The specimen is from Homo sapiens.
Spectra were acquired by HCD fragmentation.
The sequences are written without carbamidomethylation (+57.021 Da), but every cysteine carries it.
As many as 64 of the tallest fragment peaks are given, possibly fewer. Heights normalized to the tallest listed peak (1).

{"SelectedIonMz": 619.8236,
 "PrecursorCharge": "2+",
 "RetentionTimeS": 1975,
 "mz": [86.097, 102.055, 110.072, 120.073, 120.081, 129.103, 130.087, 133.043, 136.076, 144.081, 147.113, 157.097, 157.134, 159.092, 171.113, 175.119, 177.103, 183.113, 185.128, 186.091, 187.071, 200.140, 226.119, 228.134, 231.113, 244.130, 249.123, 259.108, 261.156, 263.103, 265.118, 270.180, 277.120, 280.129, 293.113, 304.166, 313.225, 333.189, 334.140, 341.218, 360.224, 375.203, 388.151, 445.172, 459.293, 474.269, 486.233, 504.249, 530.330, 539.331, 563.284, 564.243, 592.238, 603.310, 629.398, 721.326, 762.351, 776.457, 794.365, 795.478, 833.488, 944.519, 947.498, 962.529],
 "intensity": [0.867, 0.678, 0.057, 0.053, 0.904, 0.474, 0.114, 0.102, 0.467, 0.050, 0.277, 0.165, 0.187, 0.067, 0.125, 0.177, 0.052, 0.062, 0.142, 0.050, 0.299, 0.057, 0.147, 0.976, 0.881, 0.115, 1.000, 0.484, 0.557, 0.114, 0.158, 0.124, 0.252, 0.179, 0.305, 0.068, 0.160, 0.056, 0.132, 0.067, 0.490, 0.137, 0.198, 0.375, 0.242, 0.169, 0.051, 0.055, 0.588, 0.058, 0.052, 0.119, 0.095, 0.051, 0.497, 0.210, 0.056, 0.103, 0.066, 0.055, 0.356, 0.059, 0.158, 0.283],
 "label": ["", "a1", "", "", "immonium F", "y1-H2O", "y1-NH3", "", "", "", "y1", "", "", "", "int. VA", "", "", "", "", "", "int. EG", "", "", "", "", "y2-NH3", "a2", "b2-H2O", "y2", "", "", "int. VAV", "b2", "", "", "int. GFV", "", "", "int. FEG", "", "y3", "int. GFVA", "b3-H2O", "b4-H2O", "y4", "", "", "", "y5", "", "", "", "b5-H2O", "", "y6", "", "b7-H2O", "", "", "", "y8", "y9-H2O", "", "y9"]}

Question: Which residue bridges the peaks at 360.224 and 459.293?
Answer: That is a gap of 99.069, so it matches valine (V) (residue mass 99.068).

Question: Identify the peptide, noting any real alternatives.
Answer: EFEGFVAVVNK, probability 0.99

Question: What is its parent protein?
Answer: Dipeptidyl peptidase 3 (DPP3, Q9NY33), residues 327 to 337.

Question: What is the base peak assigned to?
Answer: Ion: a2. m/z: 249.123. Corresponds to the first 2 residues (EF), charge 1+, minus CO.